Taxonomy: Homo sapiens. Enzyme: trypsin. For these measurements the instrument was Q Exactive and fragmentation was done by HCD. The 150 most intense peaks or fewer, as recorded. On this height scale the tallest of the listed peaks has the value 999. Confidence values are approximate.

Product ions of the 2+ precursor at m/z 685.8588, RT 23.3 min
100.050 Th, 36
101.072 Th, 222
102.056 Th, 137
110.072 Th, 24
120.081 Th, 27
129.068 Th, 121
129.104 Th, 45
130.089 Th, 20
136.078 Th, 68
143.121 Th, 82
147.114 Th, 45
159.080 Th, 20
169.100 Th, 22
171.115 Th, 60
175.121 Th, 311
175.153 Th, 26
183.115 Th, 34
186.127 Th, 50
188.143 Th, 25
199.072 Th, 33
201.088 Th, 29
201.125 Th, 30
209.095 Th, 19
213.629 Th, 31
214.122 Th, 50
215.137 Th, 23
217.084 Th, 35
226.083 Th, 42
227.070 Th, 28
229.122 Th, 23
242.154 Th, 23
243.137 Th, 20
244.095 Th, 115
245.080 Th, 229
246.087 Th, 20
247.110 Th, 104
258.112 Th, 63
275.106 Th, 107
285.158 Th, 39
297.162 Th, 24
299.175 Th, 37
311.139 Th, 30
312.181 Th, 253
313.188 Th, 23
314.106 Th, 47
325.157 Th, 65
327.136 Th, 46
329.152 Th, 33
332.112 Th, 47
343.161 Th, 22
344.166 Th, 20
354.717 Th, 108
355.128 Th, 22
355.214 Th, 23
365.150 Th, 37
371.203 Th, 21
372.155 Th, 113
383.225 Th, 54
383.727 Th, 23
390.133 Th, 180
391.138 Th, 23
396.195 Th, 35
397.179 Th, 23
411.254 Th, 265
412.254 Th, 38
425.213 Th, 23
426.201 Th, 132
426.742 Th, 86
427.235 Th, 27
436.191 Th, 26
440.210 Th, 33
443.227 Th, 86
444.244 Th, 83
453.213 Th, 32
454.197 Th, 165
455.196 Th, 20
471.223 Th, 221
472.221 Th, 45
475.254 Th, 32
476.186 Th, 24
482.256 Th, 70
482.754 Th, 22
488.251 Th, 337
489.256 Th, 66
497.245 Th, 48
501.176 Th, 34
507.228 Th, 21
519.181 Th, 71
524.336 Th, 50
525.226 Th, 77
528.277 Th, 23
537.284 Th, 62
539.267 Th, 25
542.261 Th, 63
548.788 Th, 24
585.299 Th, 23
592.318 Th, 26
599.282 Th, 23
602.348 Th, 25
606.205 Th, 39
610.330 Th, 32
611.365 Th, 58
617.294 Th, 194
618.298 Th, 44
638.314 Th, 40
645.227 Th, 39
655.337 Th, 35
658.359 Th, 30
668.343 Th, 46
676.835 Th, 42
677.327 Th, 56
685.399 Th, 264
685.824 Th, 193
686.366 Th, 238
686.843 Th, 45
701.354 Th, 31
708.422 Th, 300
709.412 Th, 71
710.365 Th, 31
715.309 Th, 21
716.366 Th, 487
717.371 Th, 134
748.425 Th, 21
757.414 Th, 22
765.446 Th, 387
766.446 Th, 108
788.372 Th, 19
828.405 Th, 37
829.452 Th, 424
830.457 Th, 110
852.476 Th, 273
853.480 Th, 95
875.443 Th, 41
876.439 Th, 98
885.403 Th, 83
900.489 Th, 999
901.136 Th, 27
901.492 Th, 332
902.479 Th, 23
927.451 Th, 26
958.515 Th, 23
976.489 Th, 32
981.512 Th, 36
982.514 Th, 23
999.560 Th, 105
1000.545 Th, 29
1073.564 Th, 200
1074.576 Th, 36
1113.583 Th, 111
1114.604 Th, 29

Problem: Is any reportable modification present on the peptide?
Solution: No modification to report.

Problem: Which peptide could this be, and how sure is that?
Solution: GAENVAIVEPSER (99%)

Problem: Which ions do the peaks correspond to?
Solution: a2+ (101.072) | immonium E (102.056) | b2+ (129.068) | internal VA-CO (143.121) | internal VA (171.115) | y1+ (175.121) | internal NV-CO (186.127) | internal SE-H2O (199.072) | internal AE (201.088) | internal VE-CO (201.125) | internal NV (214.122) | internal SE (217.084) | internal EN-H2O (226.083) | internal VE (229.122) | internal EN (244.095) | b3+ (258.112) | internal NVA (285.158) | b4-NH3+ (355.128) | b4+ (372.155) | a5+ (443.227) | b5-H2O+ (453.213) | b5-NH3+ (454.197) | b5-NH3+ isotope (455.196) | b5+ (471.223) | y4+ (488.251) | y4+ isotope (489.256) | b6+ (542.261) | y10-NH3++ (548.788) | y5-H2O+ (599.282) | y5+ (617.294) | y5+ isotope (618.298) | b7-NH3+ (638.314) | y6+ (716.366) | y6+ isotope (717.371) | y7+ (829.452) | y7+ isotope (830.457) | y8+ (900.489) | y8+ isotope (901.492) | y9+ (999.560)

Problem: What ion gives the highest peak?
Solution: m/z 900.489 represents y8+, namely the last 8 residues (AIVEPSER), charge 1+.

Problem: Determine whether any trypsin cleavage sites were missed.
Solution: There are none.

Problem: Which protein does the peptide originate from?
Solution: Sulfide:quinone oxidoreductase, mitochondrial (SQOR, Q9Y6N5), residues 67 to 79.